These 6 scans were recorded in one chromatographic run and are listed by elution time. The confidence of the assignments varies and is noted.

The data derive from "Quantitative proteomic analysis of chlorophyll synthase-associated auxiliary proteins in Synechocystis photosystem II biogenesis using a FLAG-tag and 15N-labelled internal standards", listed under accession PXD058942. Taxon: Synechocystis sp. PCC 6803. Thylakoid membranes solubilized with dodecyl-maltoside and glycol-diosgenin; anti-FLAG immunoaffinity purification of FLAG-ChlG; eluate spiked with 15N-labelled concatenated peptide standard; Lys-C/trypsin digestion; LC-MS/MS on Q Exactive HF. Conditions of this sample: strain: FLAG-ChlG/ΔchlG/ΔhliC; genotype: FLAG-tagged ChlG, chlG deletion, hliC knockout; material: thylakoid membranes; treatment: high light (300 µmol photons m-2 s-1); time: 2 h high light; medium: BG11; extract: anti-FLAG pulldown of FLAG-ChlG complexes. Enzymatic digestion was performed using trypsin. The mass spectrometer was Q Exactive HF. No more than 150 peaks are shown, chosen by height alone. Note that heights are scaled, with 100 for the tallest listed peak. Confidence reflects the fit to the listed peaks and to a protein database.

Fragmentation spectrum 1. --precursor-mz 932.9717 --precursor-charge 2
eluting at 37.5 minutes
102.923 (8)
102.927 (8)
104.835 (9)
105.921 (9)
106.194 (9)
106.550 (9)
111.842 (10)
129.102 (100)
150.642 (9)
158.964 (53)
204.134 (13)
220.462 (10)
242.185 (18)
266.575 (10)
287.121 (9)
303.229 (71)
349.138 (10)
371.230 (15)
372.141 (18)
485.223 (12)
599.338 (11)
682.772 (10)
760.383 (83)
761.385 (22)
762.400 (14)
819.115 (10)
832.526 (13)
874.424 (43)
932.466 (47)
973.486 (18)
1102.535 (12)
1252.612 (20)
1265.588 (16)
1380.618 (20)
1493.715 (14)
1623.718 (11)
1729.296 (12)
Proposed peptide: LKELDYEVNPTQTEGK as its M+1 isotope (prob. 99%)
Monoisotopic mass: 1862.9262 Da; From protein: Photosystem II assembly factor Ycf39 (ycf39, P74429); Protein's organism: Synechocystis sp.; Measured neutral mass: 1863.929 Da (M+1 peak); Residues the ladder does not order: L1-K2, P10-E14, G15-K16
Assigned peaks:
y1-H2O 129.102
y7 760.383
prec^2 932.466
y8 874.424
y7+i 761.385
y12 1380.618
y9 973.486
b2 242.185
y11 1265.588
b3 371.230
y13 1493.715
b6 762.400
y2 204.134
y10 1102.535
b5 599.338

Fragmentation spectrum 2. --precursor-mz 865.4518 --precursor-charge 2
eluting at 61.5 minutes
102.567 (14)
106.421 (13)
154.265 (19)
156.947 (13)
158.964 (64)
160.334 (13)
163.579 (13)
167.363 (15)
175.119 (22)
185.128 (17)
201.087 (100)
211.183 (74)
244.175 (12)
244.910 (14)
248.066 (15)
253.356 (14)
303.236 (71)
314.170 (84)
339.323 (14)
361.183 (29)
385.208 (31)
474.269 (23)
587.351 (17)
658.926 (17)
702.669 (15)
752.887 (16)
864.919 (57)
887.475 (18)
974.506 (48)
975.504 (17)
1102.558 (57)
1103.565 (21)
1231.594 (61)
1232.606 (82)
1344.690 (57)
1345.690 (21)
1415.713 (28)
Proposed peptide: AELALEQSNWLLADR as its M+1 isotope (prob. 99%)
Monoisotopic mass: 1727.8842 Da; From protein: Slr1724 protein (slr1724, P73856); Protein's organism: Synechocystis sp.; Measured neutral mass: 1728.889 Da (M+1 peak); Residues the ladder does not order: A1-E2, L5-E6, N9-W10, A13-D14
Assigned peaks:
b2 201.087
b3 314.170
y11 1344.690
y9 1102.558
y8 974.506
b4 385.208
y3 361.183
y4 474.269
y1 175.119
y9+i 1103.565
y11+i 1345.690
y7 887.475
internal-LA 185.128
y5 587.351
y8+i 975.504

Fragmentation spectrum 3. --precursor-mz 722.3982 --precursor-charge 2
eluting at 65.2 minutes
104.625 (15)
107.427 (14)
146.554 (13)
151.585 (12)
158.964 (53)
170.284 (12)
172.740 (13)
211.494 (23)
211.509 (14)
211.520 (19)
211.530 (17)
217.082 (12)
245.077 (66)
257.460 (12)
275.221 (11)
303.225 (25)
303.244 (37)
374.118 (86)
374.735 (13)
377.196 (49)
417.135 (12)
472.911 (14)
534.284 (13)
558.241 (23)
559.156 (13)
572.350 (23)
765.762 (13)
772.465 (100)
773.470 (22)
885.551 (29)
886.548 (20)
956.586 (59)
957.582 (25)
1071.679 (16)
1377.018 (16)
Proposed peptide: DEELAISLIQVGR as its M+1 isotope (prob. 99%)
Monoisotopic mass: 1441.7777 Da; From protein: Slr0645 protein (slr0645, Q55727); Protein's organism: Synechocystis sp.; Measured neutral mass: 1442.782 Da (M+1 peak); Residues the ladder does not order: D1-E2, S7-L8, I9-R13
Assigned peaks:
y7 772.465
b3 374.118
b2 245.077
y9 956.586
y8 885.551
y9+i 957.582
b5 558.241
y5 572.350
y7+i 773.470
y8+i 886.548
a2 217.082

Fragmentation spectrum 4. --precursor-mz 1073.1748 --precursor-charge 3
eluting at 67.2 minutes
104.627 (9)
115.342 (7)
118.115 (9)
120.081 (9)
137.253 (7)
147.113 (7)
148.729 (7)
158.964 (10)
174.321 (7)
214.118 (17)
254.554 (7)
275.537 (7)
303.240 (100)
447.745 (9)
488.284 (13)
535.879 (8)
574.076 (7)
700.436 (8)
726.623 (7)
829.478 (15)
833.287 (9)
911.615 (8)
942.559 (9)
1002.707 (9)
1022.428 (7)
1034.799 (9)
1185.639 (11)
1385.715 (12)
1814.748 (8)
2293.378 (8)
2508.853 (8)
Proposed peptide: VNYN(+0.98)GFSGSASGVNTNNFAENELELVQAAAK as its M+1 isotope (prob. 60%); alternatively VNYNGFSGSASGVNTN(+0.98)NFAENELELVQAAAK as its M+1 isotope (prob. 10%); alternatively VNYNGFSGSASGVN(+0.98)TNNFAENELELVQAAAK as its M+1 isotope (prob. 10%); alternatively VNYNGFSGSASGVNTNN(+0.98)FAENELELVQAAAK as its M+1 isotope (prob. 5%)
From protein: Photosystem I reaction center subunit IV (psaE, P12975); Protein's organism: Synechocystis sp.; Measured neutral mass: 3216.503 Da (M+1 peak)
Assigned peaks, assuming the first:
b2 214.118
y8 829.478
y5 488.284
y13 1385.715
y11 1185.639
y9 942.559
imm F 120.081
b18-NH3 1814.748
y7 700.436
y1 147.113

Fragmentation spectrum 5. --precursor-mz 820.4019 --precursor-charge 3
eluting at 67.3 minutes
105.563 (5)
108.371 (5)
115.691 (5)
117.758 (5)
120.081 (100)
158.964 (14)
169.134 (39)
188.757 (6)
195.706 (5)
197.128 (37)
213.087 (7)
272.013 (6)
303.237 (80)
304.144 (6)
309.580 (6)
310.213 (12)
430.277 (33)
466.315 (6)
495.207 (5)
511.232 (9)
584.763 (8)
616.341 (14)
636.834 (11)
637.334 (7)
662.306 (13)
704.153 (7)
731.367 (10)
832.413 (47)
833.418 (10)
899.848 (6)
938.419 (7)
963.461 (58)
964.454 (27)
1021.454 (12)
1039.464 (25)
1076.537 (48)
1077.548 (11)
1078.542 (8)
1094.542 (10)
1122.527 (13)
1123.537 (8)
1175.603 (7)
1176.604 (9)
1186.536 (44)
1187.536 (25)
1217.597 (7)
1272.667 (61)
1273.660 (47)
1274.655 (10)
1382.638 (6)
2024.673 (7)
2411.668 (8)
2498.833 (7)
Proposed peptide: RM(+15.99)PNFFETFPVIMTDADGVVR as its M+1 isotope (prob. 99%)
Monoisotopic mass: 2457.1821 Da; From protein: Photosystem II CP47 reaction center protein (psbB, P05429); Protein's organism: Synechocystis sp.; Measured neutral mass: 2458.184 Da (M+1 peak); Residues the ladder does not order: R1-M2, P3-F5, F6-E7, A16-D17, G18-R21
Assigned peaks:
imm F 120.081
y12 1272.667
y9 963.461
y10 1076.537
y8 832.413
y12+i 1273.660
b9 1186.536
internal-PV-CO 169.134
internal-PV 197.128
y4 430.277
b9+i 1187.536
b8 1039.464
y6 616.341
b5 662.306
b8-H2O 1021.454
internal-PVI 310.213
y12^2 636.834
y10+i 1077.548
y7 731.367
y8+i 833.418
y12+2i 1274.655
b8-H2O^2 511.232
y11+i 1176.604
b9-H2O^2 584.763
y10+2i 1078.542
y12^2+i 637.334
b7 938.419
y11 1175.603
b11 1382.638
b2 304.144

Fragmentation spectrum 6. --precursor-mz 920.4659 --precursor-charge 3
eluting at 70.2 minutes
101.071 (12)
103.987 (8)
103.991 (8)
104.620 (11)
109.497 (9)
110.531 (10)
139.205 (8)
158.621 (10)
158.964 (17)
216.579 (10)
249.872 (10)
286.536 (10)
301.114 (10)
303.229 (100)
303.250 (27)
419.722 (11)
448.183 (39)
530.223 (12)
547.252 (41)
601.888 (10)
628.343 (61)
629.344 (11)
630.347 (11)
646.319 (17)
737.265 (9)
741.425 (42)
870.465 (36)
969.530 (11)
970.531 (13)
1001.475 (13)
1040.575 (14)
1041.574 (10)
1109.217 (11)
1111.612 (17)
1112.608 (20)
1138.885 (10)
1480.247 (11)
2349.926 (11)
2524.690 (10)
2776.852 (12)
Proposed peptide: DGQFVVPTDENASATLAAVELPENLR as its M+3 isotope (prob. 90%)
Monoisotopic mass: 2755.3665 Da; From protein: Phosphate-binding protein (pstS, Q55199); Protein's organism: Synechocystis sp.; Measured neutral mass: 2758.376 Da (M+3 peak); Residues the ladder does not order: D1-Q3, P7-L16, P22-R26
Assigned peaks:
y5 628.343
y6 741.425
b5 547.252
b4 448.183
y7 870.465
y10+i 1112.608
y10 1111.612
b6 646.319
y9 1040.575
y8+i 970.531
b5-NH3 530.223
imm Q 101.071
y8 969.530
y5+2i 630.347
y5+i 629.344
y9+i 1041.574
b3 301.114